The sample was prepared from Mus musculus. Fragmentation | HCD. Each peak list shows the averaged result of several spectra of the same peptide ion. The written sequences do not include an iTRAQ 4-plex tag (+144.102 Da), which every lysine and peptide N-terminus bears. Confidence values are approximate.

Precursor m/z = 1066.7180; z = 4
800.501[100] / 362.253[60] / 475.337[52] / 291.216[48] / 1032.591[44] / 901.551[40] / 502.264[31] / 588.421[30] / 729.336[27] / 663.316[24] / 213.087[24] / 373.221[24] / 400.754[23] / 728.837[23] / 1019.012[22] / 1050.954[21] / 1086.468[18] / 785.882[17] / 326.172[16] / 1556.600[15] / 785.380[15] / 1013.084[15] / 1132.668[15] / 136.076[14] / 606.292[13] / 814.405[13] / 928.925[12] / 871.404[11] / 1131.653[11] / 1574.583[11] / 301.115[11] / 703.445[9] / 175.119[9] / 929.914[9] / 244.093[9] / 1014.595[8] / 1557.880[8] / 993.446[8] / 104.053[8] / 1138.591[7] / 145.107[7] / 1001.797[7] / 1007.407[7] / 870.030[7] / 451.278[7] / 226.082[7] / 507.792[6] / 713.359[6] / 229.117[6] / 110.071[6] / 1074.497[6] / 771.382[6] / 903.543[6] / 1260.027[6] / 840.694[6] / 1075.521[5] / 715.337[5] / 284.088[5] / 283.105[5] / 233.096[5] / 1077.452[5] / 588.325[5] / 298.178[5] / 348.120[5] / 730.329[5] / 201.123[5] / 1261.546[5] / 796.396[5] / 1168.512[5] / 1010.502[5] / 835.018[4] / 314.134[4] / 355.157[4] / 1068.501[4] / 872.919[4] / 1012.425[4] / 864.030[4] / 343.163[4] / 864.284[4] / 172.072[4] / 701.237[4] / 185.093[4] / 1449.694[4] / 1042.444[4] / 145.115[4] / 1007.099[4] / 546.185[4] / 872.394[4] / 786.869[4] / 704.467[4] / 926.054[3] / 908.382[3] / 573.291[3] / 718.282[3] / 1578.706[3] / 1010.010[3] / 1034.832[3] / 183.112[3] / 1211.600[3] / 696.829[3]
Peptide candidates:
- IDEPNTPYHNMIGDDEDAYS(ph)DSEGNEVMTPDILAK	uncertain, 50%
- IDEPNTPYHNMIGDDEDAYSDS(ph)EGNEVMTPDILAK	outside chance, 35%
- IDEPNTPYHNMIGDDEDAY(ph)SDSEGNEVMTPDILAK	outside chance, 10%
Too few site-determining ions to place the modification firmly.
From protein: Protein phosphatase inhibitor 2 (Ppp1r2, Q9DCL8)
Protein positions: 69-103
Protein's organism: Mus musculus
Assigned peaks (top candidate): y1 (291.216), y2 (362.253), y3 (475.337), y4 (588.421), y5 (703.445), y6 (800.501), y6++ (400.754), y7 (901.551), y7++ (451.278), y8 (1032.591), y9 (1131.653), b2 (373.221), b3 (502.264), b5 (713.359), b6 (814.405), b9++ (606.292), b10++ (663.316), b11++ (728.837), b12++ (785.380), b14++ (871.404), b15++ (928.925), b16++ (993.446), b17++ (1050.954), b18++ (1086.468), y8-H2O++ (507.792), b6-H2O (796.396), b17-NH3++ (1042.444), b18-H2O++ (1077.452), b21-H3PO4++ (1260.027), internal GN (172.072), internal PD-CO (185.093), internal EV-CO (201.123), internal PD (213.087), internal NE-H2O (226.082), internal EV (229.117), internal MT (233.096), internal NE (244.093), internal EGN-H2O (283.105), internal EGN (301.115), internal TPD (314.134), internal PDI (326.172), internal NEV (343.163), immonium M (104.053), immonium H (110.071), immonium Y (136.076), intact tag (145.107), b11++ M+1 (729.336), b12++ M+1 (785.882), y9 M+1 (1132.668)